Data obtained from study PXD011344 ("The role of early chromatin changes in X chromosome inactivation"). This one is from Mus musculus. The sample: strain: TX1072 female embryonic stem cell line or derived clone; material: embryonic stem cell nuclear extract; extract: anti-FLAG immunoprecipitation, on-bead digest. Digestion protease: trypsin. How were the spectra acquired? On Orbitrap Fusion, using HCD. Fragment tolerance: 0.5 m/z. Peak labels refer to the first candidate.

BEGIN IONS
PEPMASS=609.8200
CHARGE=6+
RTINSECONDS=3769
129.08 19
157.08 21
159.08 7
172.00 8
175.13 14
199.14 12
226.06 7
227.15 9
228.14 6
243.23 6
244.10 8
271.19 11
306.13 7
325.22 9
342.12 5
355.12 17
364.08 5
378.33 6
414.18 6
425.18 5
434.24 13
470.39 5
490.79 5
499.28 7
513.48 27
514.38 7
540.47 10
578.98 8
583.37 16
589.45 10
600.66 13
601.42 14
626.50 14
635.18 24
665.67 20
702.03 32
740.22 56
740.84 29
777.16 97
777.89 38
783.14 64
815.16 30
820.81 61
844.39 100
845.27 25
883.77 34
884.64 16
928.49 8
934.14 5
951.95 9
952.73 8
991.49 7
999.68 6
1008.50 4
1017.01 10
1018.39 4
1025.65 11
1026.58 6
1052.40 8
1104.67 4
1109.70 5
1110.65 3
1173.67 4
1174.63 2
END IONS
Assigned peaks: 129.08 (a2); 157.08 (b2); 175.13 (y1); 244.10 (a3); 306.13 (y2); 378.33 (b7^2+); 434.24 (y3); 513.48 (b10^2+); 589.45 (y17^3+ or b12-H2O^2+); 626.50 (b6); 635.18 (y18^3+); 665.67 (y13^2+); 702.03 (y20^3+); 740.22 (y21^3+); 783.14 (y22^3+); 815.16 (y16^2+); 820.81 (y23^3+); 844.39 (y24^3+); 883.77 (y17^2+); 951.95 (y18^2+); 1017.01 (y19^2+); 1025.65 (b10); 1026.58 (b10 13C); 1104.67 (b21-H2O^2+); 1109.70 (y21^2+); 1173.67 (y22^2+)
Candidate peptides:
1. VGDKLLEVNGVALQDAEHHEAVEALRGAGAAVQMR, 0.99
PTMs: none
Elemental formula: C155H257N49O51S
Error: +0.5 ppm
Share of listed intensity explained: 57%
Bonds covered: 17 of 34
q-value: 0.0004
Protein's organism: Mus musculus
Measured neutral mass: 3652.876 Da
Stretches of unproven order: V1-G2, D3-L6, V8-G10, E20-V22, E23-V32